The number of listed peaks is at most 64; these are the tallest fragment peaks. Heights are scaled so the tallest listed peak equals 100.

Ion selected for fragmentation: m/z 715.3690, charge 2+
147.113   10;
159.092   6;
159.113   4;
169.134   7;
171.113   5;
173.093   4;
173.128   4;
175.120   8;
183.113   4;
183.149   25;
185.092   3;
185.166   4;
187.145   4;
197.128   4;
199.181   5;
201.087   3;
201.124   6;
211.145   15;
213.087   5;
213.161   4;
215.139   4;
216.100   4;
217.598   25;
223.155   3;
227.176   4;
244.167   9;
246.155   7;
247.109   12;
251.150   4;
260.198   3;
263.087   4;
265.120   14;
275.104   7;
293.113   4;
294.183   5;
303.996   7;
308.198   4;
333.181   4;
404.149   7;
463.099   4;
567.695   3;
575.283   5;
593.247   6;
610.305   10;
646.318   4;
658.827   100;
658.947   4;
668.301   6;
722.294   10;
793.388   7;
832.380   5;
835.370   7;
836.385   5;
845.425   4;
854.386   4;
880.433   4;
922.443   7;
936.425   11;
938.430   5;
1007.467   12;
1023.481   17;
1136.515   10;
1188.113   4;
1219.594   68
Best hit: LPPVTEFAAEEAR
Match confidence: 99%
Other candidates: none in contention
Molecular formula: C64H100N16O21 | Error: -1.0 ppm | Backbone bonds with an ion: 10 of 12 | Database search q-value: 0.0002 | Organism: Bos taurus | Neutral mass: 1428.723 Da | Order taken from the database: A9-E11
Peaks accounted for: internal PV-CO (169.134), internal AE-CO (173.093), internal VT-CO (173.128), y1 (175.120), internal VT-H2O (183.113), a2 (183.149), internal PV (197.128), internal AE (201.087), internal VT (201.124), b2 (211.145), y2 (246.155), internal PPV (294.183), b3 (308.198), y5 (575.283), y11²⁺ (610.305), y6 (646.318), y12²⁺ (658.827), y7 (793.388), y8 (922.443), y9 (1023.481), y11 (1219.594)

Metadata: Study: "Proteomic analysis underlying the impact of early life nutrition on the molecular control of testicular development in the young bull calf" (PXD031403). The sample originates from Bos taurus. Sample conditions: material: testes parenchyma. Proteins were proteolysed with trypsin. Instrument: Q Exactive (fragmentation by HCD).